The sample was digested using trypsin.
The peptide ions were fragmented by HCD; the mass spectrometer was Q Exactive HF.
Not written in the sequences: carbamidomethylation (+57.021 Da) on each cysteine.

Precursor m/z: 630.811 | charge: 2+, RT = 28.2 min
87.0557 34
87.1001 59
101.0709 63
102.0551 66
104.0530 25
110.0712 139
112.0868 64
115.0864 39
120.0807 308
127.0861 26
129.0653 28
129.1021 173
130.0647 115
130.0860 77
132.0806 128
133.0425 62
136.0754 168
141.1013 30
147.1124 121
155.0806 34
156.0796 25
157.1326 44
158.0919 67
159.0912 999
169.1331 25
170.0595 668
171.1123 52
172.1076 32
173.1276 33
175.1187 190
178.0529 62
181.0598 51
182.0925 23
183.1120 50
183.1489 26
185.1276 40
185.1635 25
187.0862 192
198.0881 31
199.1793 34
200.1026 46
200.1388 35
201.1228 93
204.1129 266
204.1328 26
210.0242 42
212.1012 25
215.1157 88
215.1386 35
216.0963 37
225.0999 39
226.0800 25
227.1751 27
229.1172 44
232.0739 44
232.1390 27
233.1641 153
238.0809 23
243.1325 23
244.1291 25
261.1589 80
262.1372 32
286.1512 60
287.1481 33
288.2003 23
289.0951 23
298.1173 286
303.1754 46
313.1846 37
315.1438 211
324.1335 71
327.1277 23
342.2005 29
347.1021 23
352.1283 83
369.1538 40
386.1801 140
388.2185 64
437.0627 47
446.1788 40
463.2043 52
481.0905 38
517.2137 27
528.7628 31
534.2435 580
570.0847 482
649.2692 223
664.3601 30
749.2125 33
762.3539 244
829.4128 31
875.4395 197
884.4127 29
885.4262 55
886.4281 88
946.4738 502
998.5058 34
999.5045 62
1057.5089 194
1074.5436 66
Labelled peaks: y1 +R 175.1187, y2 +G 232.1390, y3 +A 303.1754, y4 +C 463.2043, y5 +A 534.2435, y6 +D 649.2692, y7 +L 762.3539, y8 +L 875.4395, y9 +A 946.4738, y10 +Q 1074.5436, b2 +WQ 315.1438, b3 +A 386.1801, y1-NH3 158.0919, y2-NH3 215.1157, y3-NH3 286.1512, y4-NH3 446.1788, y5-NH3 517.2137, y10-NH3 1057.5089, y10-H2O²⁺ 528.7628, b2-NH3 298.1173, b3-NH3 369.1538, a2 287.1481, int(AG) 129.0653, int(AL-CO) 157.1326, int(QA-CO) 172.1076, int(AL) 185.1276, int(LL-CO) 199.1793, int(QA) 200.1026, int(LD-CO) 201.1228, int(LL) 227.1751, int(LD) 229.1172, int(AC) 232.0739, int(CAG) 289.0951, int(QAL) 313.1846, int(LLD) 342.2005, int(DAC) 347.1021, imm(Q) 101.0709, imm(R-NH3) 112.0868, imm(C(cam)) 133.0425, imm(W) 159.0912
Top hit: WQALLDACAGR
ID confidence: secure, 99%
Mods: only the fixed ones; Elemental formula: C54H85N17O16S; Calculated mass: 1259.6081 Da; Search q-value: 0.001; Measured neutral mass: 1259.607 Da